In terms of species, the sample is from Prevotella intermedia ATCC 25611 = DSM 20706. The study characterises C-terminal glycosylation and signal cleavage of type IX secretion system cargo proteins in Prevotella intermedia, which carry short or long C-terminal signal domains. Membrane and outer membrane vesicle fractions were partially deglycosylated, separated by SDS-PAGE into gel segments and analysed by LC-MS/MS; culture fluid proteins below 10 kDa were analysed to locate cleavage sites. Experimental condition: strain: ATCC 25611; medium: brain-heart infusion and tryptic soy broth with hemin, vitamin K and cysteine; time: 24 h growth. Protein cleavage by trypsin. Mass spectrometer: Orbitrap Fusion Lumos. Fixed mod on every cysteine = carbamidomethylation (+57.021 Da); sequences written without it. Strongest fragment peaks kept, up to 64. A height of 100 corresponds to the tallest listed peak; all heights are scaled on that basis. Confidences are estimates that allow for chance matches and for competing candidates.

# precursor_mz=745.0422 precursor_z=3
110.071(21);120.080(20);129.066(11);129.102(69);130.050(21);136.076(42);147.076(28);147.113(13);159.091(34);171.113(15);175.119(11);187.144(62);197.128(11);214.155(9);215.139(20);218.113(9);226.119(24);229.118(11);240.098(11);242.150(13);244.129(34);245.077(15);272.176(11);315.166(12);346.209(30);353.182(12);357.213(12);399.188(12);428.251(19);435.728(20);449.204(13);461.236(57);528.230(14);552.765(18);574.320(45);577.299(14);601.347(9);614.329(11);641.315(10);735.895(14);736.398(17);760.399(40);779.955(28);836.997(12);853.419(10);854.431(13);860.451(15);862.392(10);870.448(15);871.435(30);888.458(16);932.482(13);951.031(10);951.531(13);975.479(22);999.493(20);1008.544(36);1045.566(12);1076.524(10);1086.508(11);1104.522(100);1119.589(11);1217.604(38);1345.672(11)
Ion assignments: 147.08 (y1+) | 218.11 (y2+) | 346.21 (y3+) | 461.24 (y4+) | 574.32 (y5+) | 760.40 (y6+) | 888.46 (y7+) | 171.11 (b2+) | 449.20 (b4+) | 577.30 (b5+) | 860.45 (b8+) | 975.48 (b9+) | 1104.52 (b10+) | 552.77 (b10++) | 1217.60 (b11+) | 1345.67 (b12+) | 129.07 (y1-H2O+) | 130.05 (y1-NH3+) | 870.45 (y7-H2O+) | 871.44 (y7-NH3+) | 435.73 (y7-H2O++) | 999.49 (y8-NH3+) | 1086.51 (b10-H2O+) | 1076.52 (a10+) | 214.16 (int IQ-CO) | 229.12 (int ID) | 242.15 (int IQ) | 244.13 (int DK) | 245.08 (int DE) | 315.17 (int DKA) | 357.21 (int IDK) | 399.19 (int PSVD) | 428.25 (int IDKA) | 528.23 (int PSVDE) | 641.32 (int PSVDEI) | 136.08 (immonium Y) | 159.09 (immonium W)
Leading candidate: LGYDKPSVDEIQQWIDKAQ
Probability: 99%
Modified residues: none
Formula: C100H153N25O33
Calculated mass: 2232.1063 Da
Precursor error: -0.7 ppm
Cleavages seen: 14 of 18
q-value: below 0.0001
Precursor neutral mass: 2232.105 Da
Residues the ladder does not order: L1-G2, Y3-D4, P6-V8